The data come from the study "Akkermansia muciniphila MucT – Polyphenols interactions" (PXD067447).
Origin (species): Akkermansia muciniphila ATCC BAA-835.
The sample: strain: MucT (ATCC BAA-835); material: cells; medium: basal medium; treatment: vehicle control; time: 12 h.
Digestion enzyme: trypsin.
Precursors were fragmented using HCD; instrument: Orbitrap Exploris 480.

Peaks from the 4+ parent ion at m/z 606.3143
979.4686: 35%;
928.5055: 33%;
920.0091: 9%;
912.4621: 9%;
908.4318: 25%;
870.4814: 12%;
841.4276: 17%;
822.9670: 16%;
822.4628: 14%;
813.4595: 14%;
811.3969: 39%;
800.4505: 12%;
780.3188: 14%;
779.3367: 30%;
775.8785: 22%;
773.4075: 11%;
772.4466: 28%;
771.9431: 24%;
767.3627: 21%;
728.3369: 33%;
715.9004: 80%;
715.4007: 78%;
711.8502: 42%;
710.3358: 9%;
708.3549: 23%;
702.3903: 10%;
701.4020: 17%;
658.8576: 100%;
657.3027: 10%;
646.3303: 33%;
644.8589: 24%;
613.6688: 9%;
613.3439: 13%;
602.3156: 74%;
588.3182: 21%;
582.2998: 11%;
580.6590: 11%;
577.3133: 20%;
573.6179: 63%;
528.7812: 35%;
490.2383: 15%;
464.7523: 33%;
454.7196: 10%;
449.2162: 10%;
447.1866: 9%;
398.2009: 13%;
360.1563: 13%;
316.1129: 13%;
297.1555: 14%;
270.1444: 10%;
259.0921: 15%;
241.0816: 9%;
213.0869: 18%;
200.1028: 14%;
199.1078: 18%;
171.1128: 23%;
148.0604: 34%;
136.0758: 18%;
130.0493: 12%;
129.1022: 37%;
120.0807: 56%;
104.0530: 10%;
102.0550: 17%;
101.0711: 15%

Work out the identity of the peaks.
148.0604 (y_1), 928.5055 (b_8), 464.7523 (b_8²⁺), 528.7812 (b_9²⁺), 602.3156 (b_10²⁺), 658.8576 (b_11²⁺), 715.4007 (b_12²⁺), 771.9431 (b_13²⁺), 822.4628 (b_14²⁺), 130.0493 (y_1-H2O), 259.0921 (y_2-NH3), 316.1129 (y_3-NH3), 360.1563 (int. PDF), 447.1866 (int. PDFS), 101.0711 (imm. Q), 102.0550 (imm. E), 120.0807 (imm. F), 715.9004 (b_12²⁺ iso1), 772.4466 (b_13²⁺ iso1), 822.9670 (b_14²⁺ iso1)

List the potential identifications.
RRGKDISDQFLILTPDFSGQE
Estimated confidence: high, 99%
Other possibilities: none
Likely also present: TPAQMGAALAEAMKNKGM [z=3] - 199.1078 (b_2), 270.1444 (b_3), 398.2009 (b_4), 449.2162 (y_4), 577.3133 (y_5), 657.3027 (b_7), 708.3549 (y_6), 728.3369 (b_8), 841.4276 (b_9), 908.4318 (y_8), 912.4621 (b_10), 979.4686 (y_9)